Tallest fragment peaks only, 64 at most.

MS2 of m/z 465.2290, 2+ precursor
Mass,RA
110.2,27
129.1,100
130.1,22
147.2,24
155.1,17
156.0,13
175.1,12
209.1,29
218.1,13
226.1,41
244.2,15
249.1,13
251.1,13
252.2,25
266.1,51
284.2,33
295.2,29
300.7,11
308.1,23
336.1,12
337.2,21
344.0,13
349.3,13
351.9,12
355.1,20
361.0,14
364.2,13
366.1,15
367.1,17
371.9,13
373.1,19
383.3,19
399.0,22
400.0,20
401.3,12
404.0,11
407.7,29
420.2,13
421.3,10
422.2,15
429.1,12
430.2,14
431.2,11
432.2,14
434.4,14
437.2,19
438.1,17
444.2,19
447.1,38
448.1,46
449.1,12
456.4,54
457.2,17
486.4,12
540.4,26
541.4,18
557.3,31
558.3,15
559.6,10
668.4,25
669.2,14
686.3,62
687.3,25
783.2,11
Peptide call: DKEACVHK [almost certain]
Modified residues: none | Molecular formula: C38H64N12O13S | Calculated mass: 928.4437 Da | Share of listed intensity explained: 42% | Protein match: Serotransferrin (TF, P02787) | Organism: Homo sapiens | Order not fixed by the main ion series: D1-K2
What each peak is:
147.2 → y1
284.2 → y2
383.3 → y3
486.4 → y4
557.3 → y5
686.3 → y6
244.2 → b2
373.1 → b3
444.2 → b4
783.2 → b7
129.1 → y1-18
266.1 → y2-18
226.1 → b2-18
355.1 → b3-18
456.4 → precursor-18^2
110.2 → immonium H
558.3 → y5 13C
687.3 → y6 13C

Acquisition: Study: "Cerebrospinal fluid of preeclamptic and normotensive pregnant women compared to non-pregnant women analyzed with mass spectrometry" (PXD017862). The origin of the sample is Homo sapiens. Sample conditions: material: cerebrospinal fluid. Protease for the digest: trypsin. Note that the data were acquired on Orbitrap Fusion Lumos with HCD fragmentation. Fragment masses are of low resolution, good to about 0.5 m/z.